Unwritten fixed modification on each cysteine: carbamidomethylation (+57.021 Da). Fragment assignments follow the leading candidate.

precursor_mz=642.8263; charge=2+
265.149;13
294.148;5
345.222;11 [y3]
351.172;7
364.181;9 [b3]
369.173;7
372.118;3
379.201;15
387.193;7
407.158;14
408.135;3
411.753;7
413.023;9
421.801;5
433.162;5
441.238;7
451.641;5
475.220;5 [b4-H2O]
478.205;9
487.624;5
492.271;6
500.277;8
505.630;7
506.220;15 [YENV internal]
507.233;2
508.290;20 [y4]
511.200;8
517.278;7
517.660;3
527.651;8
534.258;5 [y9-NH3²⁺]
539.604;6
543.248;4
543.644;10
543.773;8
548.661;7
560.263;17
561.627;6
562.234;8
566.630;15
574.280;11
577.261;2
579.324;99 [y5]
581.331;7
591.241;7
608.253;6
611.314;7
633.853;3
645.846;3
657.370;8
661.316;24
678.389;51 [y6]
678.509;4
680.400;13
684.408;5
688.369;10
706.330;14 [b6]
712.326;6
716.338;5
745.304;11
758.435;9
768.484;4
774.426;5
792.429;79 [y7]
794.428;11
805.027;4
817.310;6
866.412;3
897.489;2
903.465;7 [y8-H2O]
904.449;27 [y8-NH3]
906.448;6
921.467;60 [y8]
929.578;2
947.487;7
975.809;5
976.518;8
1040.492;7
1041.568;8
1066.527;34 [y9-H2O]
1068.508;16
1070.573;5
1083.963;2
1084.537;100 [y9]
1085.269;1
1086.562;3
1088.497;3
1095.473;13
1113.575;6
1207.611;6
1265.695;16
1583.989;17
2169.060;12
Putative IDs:
  SIYENVAYGLR (confidence 99%)
PTMs: none
Mass error: -10.1 ppm
Backbone bonds with an ion: 7 of 10
Residues the ladder does not order: S1-I2, G9-R11

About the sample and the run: The protease used was trypsin. Acquired on timsTOF Pro.